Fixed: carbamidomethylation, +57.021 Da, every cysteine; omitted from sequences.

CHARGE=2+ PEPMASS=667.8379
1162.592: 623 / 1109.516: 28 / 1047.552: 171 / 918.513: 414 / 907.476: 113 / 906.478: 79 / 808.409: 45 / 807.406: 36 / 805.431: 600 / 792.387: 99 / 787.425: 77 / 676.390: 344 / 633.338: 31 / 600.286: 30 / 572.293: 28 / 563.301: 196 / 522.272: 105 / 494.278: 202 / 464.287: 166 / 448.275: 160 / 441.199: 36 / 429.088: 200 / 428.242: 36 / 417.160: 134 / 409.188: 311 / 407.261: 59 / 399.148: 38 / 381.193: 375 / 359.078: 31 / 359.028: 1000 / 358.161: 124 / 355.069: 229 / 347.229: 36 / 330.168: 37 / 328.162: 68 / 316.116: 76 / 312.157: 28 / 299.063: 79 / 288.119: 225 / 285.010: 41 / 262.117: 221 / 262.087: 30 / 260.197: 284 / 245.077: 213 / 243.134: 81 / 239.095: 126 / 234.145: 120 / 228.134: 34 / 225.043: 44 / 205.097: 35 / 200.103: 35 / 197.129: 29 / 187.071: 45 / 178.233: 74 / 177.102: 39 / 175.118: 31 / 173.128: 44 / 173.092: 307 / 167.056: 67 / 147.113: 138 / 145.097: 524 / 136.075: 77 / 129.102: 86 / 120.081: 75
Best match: TADELEIDTLSK 99%
Modified residues: none
Calculated monoisotopic mass: 1333.6613 Da
Error: -0.0 ppm
Explained intensity: 51%
Bonds covered: 10 of 11
Measured neutral mass: 1333.661 Da
Ion assignments: 1162.592 (y10), 805.431 (y7), 145.097 (a2), 918.513 (y8), 676.390 (y6), 173.092 (b2), 288.119 (b3), 245.077 (internal DE), 563.301 (y5), 1047.552 (y9), 448.275 (y4), 147.113 (y1), 417.160 (b4), 358.161 (internal DEL), 234.145 (y2), 129.102 (y1-18), 243.134 (internal EL), 787.425 (y7-18), 316.116 (internal ADE), 187.071 (internal AD), 399.148 (b4-18), 330.168 (internal IDT), 347.229 (y3), 312.157 (internal IDT-18)

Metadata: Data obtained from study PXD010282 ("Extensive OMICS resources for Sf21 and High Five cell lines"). Species listed for the study: Spodoptera frugiperda and Trichoplusia ni. Sample conditions: strain: High Five; material: cells; extract: tryptic peptides, high pH reversed-phase prefractionated; method: MaxQuant Andromeda peak list, HCD FTMS. The proteins were cleaved with trypsin. The software merged each recognised isotope cluster into one peak at charge 1.